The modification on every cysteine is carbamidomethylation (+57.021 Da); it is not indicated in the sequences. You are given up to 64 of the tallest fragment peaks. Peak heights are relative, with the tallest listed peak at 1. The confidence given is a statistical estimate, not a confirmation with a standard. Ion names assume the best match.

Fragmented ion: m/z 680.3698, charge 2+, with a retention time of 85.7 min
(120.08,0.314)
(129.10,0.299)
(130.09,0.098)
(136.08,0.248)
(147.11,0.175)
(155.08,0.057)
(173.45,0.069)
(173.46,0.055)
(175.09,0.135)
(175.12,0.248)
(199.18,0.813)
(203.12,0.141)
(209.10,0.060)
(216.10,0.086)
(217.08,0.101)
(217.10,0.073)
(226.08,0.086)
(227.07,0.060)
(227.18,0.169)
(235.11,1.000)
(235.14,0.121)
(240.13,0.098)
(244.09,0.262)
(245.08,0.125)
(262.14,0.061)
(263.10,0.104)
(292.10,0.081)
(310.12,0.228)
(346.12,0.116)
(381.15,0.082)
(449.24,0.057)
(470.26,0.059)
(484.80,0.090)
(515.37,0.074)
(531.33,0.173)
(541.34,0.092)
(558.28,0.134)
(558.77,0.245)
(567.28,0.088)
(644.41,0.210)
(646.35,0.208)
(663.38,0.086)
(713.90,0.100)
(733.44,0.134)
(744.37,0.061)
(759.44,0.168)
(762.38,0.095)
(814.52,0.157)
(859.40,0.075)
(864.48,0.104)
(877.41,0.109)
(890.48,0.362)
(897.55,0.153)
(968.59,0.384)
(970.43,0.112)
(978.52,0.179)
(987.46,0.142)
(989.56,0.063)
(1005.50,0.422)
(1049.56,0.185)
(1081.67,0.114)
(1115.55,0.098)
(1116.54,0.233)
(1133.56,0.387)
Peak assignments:
* 129.10 = y1-H2O+
* 130.09 = y1-NH3+
* 147.11 = y1+
* 199.18 = a2+
* 227.18 = b2+
* 262.14 = y2+
* 470.26 = b4+
* 531.33 = y4+
* 558.28 = y9-H2O++
* 558.77 = y9-NH3++
* 567.28 = y9++
* 646.35 = y5+
* 759.44 = y6+
* 890.48 = y7+
* 1005.50 = y8+
* 1115.55 = y9-H2O+
* 1116.54 = y9-NH3+
* 1133.56 = y9+
Peptide call: LIQDMIDRLDK
Reliability: about even, 50%
Competing matches: IIQDMIDRLDK - about even, 50%
Leucine and isoleucine cannot be told apart here.

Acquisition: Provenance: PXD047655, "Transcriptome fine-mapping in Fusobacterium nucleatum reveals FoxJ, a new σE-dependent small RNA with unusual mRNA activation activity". Sampled organism(s): Fusobacterium nucleatum subsp. nucleatum ATCC 23726. The sample: strain: ATCC 23726; material: cells; genome: NZ_CP028109.1. Protein cleavage by trypsin. Data were collected with HCD fragmentation on Orbitrap Fusion.